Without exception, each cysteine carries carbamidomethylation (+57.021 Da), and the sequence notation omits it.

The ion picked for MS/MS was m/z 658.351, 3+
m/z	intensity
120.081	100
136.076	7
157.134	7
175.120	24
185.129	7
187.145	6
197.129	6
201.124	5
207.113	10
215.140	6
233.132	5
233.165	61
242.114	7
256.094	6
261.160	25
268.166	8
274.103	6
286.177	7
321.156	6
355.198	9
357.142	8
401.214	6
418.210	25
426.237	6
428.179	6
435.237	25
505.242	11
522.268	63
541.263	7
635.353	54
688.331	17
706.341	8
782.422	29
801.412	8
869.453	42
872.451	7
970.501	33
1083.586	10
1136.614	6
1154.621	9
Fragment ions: 120.081: F immonium | 136.076: Y immonium | 157.134: IA-CO internal | 175.120: y1 | 185.129: IA internal | 187.145: TI-CO internal | 197.129: TI-H2O internal | 201.124: IS internal | 215.140: TI internal | 233.165: a2 | 256.094: ADS-H2O internal | 261.160: b2 | 268.166: ATI-H2O internal | 274.103: ADS internal | 286.177: ATI internal | 321.156: y2-NH3 | 418.210: y3-NH3 | 435.237: y3 | 505.242: y4-NH3 | 522.268: y4 | 635.353: y5 | 688.331: b7-H2O | 706.341: b7 | 782.422: y6 | 801.412: b8-H2O | 869.453: y7 | 872.451: b9-H2O | 970.501: y8 | 1083.586: y9 | 1136.614: y10-H2O | 1154.621: y10
Sequence: LFADSATIALTSFISPYR - 99%
Mods: none
Elemental formula: C92H141N21O27
Monoisotopic mass: 1972.0306 Da
Explained intensity: 91%
Backbone bonds with an ion: 11 of 17
Source protein: Adenylyl-sulfate kinase (NCU09896, Q7S203)
Measured neutral mass: 1972.031 Da
Order taken from the database: L1-F2, A3-T7, P16-Y17

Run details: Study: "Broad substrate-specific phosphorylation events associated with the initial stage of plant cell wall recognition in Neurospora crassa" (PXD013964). Sample: Neurospora crassa. The sample: strain: FGSC 2489; genotype: wild type; medium: Vogel's salts, pre-grown on 2% sucrose; treatment: cellobiose; dose: 0.5%; time: 2 minute. Protease: trypsin. Tandem mass spectra were obtained on Q Exactive.